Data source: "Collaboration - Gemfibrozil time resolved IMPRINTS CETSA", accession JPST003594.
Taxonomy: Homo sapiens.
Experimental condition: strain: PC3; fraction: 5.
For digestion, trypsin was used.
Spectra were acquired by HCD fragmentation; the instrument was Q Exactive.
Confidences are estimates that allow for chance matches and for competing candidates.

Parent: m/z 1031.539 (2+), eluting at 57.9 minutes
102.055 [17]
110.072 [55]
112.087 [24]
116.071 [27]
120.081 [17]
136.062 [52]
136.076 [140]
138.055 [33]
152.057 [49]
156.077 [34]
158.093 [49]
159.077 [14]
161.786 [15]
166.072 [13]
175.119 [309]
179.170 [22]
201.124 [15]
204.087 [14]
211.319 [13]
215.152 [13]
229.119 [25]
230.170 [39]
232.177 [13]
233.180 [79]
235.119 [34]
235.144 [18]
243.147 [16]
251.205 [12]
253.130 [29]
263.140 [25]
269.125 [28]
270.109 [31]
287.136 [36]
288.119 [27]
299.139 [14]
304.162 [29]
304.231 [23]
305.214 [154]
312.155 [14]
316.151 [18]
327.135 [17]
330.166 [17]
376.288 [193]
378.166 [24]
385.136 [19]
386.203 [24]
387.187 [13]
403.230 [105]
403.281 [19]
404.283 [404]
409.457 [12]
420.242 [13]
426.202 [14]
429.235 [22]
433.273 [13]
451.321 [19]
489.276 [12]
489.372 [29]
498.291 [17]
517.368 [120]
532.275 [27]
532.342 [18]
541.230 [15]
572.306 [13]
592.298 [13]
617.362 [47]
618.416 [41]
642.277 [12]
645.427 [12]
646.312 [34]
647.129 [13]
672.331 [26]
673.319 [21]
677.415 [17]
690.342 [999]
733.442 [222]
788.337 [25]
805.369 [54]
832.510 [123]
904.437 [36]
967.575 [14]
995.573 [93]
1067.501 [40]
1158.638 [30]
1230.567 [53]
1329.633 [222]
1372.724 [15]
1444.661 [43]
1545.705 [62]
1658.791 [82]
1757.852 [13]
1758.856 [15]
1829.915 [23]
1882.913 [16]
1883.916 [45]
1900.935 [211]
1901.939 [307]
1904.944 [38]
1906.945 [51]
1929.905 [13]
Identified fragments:
175.119 → y1
304.162 → y2
403.230 → y3
532.275 → y4
690.342 → y6
805.369 → y7
904.437 → y8
1067.501 → y9
1230.567 → y10
1329.633 → y11
1444.661 → y12
1545.705 → y13
1658.791 → y14
404.283 → b1
517.368 → b2
618.416 → b3
733.442 → b4
832.510 → b5
995.573 → b6
1158.638 → b7
1372.724 → b9
158.093 → y1-NH3
287.136 → y2-NH3
386.203 → y3-NH3
672.331 → y6-H2O
673.319 → y6-NH3
788.337 → y7-NH3
376.288 → a1
489.372 → a2
967.575 → a6
159.077 → int(GT)
201.124 → int(EV-CO)
229.119 → int(EV)
235.144 → int(VY-CO)
263.140 → int(VY)
270.109 → int(GTE-H2O)
288.119 → int(GTE)
299.139 → int(YY-CO)
312.155 → int(ITD-H2O)
316.151 → int(TDV)
327.135 → int(YY)
330.166 → int(ITD)
378.166 → int(DVY)
387.187 → int(GTEV)
426.202 → int(VYY)
429.235 → int(ITDV)
541.230 → int(DVYY)
102.055 → E immonium
112.087 → R-NH3 immonium
136.076 → Y immonium
305.214 → intact tag
Sequences that fit:
- [TMTpro]-VITDVYYVDGTEVER - high
Source protein: TP53-binding protein 1 (TP53BP1, Q12888)
Protein's organism: Homo sapiens
Neutral mass: 2061.063 Da
Residues the ladder does not order: G10-T11